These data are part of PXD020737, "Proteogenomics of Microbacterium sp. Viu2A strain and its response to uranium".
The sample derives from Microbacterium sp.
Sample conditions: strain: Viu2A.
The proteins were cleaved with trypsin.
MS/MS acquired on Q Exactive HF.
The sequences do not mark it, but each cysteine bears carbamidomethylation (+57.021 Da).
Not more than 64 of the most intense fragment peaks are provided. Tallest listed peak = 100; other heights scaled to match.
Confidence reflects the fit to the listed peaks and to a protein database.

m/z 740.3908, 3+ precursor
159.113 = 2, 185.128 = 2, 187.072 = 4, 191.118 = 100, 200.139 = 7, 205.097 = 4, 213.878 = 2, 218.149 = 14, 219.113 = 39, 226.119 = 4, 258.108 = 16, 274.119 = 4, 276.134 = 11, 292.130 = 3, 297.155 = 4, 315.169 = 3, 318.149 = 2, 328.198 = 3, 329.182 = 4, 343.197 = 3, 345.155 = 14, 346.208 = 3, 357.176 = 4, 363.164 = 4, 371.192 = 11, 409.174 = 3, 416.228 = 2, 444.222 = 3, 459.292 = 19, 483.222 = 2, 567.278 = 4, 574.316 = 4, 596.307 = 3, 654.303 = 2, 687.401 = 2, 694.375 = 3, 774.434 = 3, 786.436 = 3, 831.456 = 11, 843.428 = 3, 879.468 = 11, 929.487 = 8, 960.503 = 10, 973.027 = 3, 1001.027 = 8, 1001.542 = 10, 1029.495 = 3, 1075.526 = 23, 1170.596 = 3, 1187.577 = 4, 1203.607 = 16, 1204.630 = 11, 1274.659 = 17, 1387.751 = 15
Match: AFGSVGEAILAKDEGSLDLQAK [0.99]
Share of listed intensity explained: 81%
Bond coverage: 16 of 21
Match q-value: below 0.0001
Protein match: DNA-directed RNA polymerase subunit beta' (rpoC, A0AAJ5VCT3)
Location: 601-622
Neutral mass: 2218.151 Da
Stretches of unproven order: A1-F2, G6-E7, A8-I9, A11-K12, A21-K22
Ions assigned: 218.149 [y(2)], 346.208 [y(3)], 459.292 [y(4)], 574.316 [y(5)], 687.401 [y(6)], 774.434 [y(7)], 831.456 [y(8)], 416.228 [y(8)++], 960.503 [y(9)], 1075.526 [y(10)], 1274.659 [y(12)], 1387.751 [y(13)], 694.375 [y(13)++], 786.436 [y(15)++], 879.468 [y(17)++], 1001.027 [y(20)++], 219.113 [b(2)], 276.134 [b(3)], 363.164 [b(4)], 200.139 [y(2)-H2O], 328.198 [y(3)-H2O], 329.182 [y(3)-NH3], 345.155 [b(4)-H2O], 444.222 [b(5)-H2O], 191.118 [a(2)], 185.128 [internal AI], 187.072 [internal GE], 205.097 [internal FG], 258.108 [internal GEA], 274.119 [internal FGS-H2O], 292.130 [internal FGS], 315.169 [internal AKD], 357.176 [internal DLQ], 371.192 [internal GEAI]